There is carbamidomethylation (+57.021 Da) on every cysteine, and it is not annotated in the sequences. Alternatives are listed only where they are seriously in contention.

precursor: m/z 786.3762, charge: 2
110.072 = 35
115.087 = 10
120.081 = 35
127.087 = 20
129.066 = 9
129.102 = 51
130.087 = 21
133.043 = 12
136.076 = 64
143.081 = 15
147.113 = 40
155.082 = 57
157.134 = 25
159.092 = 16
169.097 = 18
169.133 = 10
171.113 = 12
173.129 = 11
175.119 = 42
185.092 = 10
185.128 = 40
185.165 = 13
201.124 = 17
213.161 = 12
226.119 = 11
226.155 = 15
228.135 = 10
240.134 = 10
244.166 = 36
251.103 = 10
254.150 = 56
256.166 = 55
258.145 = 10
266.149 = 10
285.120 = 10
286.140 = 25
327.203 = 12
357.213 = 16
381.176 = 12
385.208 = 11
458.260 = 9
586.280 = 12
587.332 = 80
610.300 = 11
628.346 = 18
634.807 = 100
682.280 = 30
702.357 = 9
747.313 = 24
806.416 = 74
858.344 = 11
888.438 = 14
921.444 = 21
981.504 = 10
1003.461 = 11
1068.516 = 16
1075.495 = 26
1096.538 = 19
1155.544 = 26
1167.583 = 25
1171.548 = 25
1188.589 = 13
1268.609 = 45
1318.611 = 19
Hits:
1. (+26)-GAVYSFDPVGSYQR | probable
Calculated mass: 1570.7416 Da
Protein: Proteasome subunit beta type-1 (PSMB1, P20618)
Precursor neutral mass: 1570.738 Da
Residues whose order the peaks leave open: G1-A2, P8-V9, G10-Q13
Assigned peaks: 120.081 = imm(F), 127.087 = a2+, 136.076 = imm(Y), 155.082 = b2+, 175.119 = y1+, 226.155 = a3+, 254.150 = b3+, 610.300 = y5+, 806.416 = y7+, 921.444 = y8+, 1068.516 = y9+, 1155.544 = y10+, 1318.611 = y11+

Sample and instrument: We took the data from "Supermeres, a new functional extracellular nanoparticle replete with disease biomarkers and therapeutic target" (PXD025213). Species of origin: Homo sapiens. The peptides result from digestion with trypsin. Measured on Q Exactive Plus (HCD).